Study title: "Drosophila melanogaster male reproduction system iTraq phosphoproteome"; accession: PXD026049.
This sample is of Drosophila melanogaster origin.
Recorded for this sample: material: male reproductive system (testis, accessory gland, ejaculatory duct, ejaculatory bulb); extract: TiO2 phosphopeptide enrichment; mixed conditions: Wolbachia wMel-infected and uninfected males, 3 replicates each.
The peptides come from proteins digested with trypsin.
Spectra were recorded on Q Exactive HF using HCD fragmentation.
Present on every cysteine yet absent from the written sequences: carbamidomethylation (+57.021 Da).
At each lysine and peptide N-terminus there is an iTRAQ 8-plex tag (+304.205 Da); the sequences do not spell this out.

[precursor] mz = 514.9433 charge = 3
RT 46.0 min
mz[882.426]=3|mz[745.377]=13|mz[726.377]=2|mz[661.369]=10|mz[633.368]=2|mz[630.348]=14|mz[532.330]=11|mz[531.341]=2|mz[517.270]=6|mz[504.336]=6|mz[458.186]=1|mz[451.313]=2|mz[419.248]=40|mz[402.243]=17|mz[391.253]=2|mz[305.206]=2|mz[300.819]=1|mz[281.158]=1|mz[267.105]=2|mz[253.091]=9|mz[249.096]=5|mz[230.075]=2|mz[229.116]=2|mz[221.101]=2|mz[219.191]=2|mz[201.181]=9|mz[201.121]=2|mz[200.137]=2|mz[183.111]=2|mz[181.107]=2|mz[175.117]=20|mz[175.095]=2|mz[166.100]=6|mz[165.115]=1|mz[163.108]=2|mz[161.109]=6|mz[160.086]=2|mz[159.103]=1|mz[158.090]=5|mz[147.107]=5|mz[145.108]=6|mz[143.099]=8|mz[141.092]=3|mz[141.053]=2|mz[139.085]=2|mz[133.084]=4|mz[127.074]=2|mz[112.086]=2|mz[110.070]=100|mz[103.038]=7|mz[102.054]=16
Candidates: {"NLEHDLDNLR": 0.99}
Chemical formula: C58[13C]7H107N20[15N]O22 | Theoretical neutral mass: 1541.8105 Da | Error: -1.6 ppm | Intensity explained: 76% | Cleavages seen: 8 of 9 | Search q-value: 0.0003 | Measured neutral mass: 1541.808 Da
Fragment matches: 110.070 imm(H), 419.248 b1, 175.117 y1, 402.243 y3, 102.054 imm(E), 630.348 y5, 745.377 y6, 532.330 b2, 661.369 b3, 253.091 int HD, 504.336 a2, 517.270 y4, 158.090 y1-NH3, 249.096 int EH-H2O, 882.426 y7, 201.121 int DL-CO, 112.086 imm(R-NH3), 229.116 int DL, 633.368 a3, 391.253 a1, 267.105 int EH, 230.075 int DN